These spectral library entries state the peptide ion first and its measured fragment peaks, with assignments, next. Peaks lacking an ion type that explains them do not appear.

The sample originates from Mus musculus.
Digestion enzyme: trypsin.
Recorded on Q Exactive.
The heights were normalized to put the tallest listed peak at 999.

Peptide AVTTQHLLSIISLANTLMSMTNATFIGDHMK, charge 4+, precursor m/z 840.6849
104.0535 608 imm. M
110.0719 601 imm. H
120.0810 455 imm. F
129.1028 100 y1-H2O+
143.1180 999 a2+
147.1126 91 y1+
171.1124 693 b2+
173.1288 589 VT-CO internal
186.0878 332 AN internal
187.1444 178 TL-CO internal
188.1033 89 NT-CO internal
197.1286 168 TL-H2O internal
198.0875 145 NT-H2O internal
201.1243 589 VT internal
215.1396 175 TL internal
216.0979 590 NT internal
219.0800 139 MS internal
244.1655 120 a3+
251.1493 101 HL internal
272.1613 301 b3+
287.1347 306 ANT internal
310.1152 185 GDH internal
311.1716 137 NTL-H2O internal
329.1829 126 NTL internal
355.1959 126 b4-H2O+
415.2117 719 y3+
587.2560 598 y5+
638.3193 315 b6+
700.3418 514 y6+
751.4030 603 b7+
847.4116 446 y7+
864.4921 582 b8+
933.5141 756 b9-H2O+
948.4515 423 y8+
951.5240 731 b9+
1019.4869 188 y9+
1046.5869 464 b10-H2O+
1064.6001 121 b10+
1065.6018 129 b10+ isotope
1133.5380 164 y10+
1234.5806 439 y11+
1246.7091 181 b12-H2O+
1583.6846 154 y14+
1584.6810 174 y14+ isotope
Posterior probability: 0.99